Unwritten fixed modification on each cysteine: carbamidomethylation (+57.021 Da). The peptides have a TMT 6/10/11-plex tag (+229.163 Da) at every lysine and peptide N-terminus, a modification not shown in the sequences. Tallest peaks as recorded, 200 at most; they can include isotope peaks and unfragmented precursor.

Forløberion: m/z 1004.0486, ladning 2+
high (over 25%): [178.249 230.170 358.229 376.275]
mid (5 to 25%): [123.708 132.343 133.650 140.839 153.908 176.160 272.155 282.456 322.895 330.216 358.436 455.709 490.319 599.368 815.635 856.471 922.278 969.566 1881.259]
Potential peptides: {"QLQQELQEYQNK": 0.99}
Molecular formula: C82[13C]8H145N21[15N]2O28
Theoretical neutral mass: 2006.0838 Da
Share of listed intensity explained: 47%
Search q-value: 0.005
Source protein: Intersectin-2 (ITSN2, Q9NZM3)
Fragment matches:
- intact tag, 230.170
- b1, 358.229
- y1, 376.275
- y2, 490.319
- b3, 599.368
- b5, 856.471

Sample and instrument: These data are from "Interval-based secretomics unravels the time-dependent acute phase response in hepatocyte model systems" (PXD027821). Taxonomy: Homo sapiens. Experimental condition: material: secretome (cell culture supernatant). Proteins were proteolysed with trypsin. The experiment used Q Exactive as its mass spectrometer.